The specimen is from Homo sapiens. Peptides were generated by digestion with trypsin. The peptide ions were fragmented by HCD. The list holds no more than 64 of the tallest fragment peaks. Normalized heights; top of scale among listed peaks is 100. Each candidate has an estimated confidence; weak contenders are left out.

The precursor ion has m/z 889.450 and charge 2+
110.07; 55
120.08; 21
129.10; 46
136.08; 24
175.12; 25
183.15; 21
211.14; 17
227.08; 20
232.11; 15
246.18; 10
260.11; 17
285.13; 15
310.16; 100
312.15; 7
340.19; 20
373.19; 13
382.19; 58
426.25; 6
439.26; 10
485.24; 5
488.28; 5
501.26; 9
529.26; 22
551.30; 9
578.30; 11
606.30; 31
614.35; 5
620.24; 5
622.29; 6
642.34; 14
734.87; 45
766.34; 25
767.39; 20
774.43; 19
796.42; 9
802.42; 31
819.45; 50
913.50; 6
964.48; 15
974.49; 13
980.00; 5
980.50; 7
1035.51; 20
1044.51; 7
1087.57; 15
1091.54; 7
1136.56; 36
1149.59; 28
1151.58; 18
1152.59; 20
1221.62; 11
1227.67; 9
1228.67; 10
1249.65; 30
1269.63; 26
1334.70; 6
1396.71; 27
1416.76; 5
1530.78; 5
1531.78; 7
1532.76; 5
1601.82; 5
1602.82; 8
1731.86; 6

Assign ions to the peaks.
y2 +VK 246.18; y5 +TC[+57.0215]D 622.29; y7 +GS 766.34; y9 +VV 964.48; y10 +A 1035.51; y11 +T 1136.56; y12 +L 1249.65; y13 +F 1396.71; y14^2 +H 767.39; b3 +MLH 382.19; b4 +F 529.26; b5 +L 642.34; b8 +TAV 913.50; y1-H2O 129.10; b7-H2O 796.42; a4 501.26; a5 614.35; H immonium 110.07; F immonium 120.08

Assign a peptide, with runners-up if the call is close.
MLHFLTAVVGSTC[+57.0215]DVK
Reliability: 99%

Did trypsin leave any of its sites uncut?
None present.

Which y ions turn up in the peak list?
y2, y5, y7, y9, y10, y11, y12, y13 and y14.